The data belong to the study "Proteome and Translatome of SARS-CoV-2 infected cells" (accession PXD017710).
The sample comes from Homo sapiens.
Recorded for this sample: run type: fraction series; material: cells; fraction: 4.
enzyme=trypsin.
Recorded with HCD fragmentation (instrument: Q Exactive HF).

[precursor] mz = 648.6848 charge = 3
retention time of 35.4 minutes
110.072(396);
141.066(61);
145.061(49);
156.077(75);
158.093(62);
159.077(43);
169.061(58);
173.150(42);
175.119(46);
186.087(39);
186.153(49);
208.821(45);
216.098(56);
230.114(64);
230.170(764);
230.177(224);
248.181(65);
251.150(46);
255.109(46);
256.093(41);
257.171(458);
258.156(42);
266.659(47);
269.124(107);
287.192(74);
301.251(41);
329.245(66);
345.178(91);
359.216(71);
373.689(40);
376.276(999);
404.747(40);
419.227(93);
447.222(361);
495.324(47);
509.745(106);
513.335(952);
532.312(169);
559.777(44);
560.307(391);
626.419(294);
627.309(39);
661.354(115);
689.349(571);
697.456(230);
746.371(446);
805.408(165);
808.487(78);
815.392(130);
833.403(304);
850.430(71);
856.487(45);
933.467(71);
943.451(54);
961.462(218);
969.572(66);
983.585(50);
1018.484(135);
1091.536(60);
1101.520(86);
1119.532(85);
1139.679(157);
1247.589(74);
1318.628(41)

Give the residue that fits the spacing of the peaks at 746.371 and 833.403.
The observed gap, 87.032, agrees with the residue mass of serine (S), 87.032.

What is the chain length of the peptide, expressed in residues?
The peptide is 14 residues long.

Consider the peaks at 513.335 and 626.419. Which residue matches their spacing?
The interval measures 113.084 and matches leucine or isoleucine (L/I), residue mass 113.084.

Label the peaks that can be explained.
y1 +K(tmt) (376.28), y2 +H (513.34), y2²⁺ (257.17), y3 +L (626.42), y4 +A (697.46), y7 +GTQ (983.59), b1 +(tmt)-G (287.19), b2 +C(cam) (447.22), b3 +L (560.31), b4 +E (689.35), b5 +G (746.37), b6 +S (833.40), b7 +Q (961.46), b8 +G (1018.48), b9 +T (1119.53), b10 +Q (1247.59), b11 +A (1318.63), y2-H2O (495.32), y5-NH3 (808.49), y5-NH3²⁺ (404.75), b6-H2O (815.39), b7-H2O (943.45), b9-H2O (1101.52), a2 (419.23), a3 (532.31), a4 (661.35), a6 (805.41), a7 (933.47), a9 (1091.54), GT-H2O internal (141.07), GS internal (145.06), QG-CO internal (158.09), GT internal (159.08), QG internal (186.09), SQ internal (216.10), TQ internal (230.11), LH internal (251.15), immonium H (110.07), cleaved tag (230.17)

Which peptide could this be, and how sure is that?
(tmt)-GC(cam)LEGSQGTQALHK(tmt) - 99%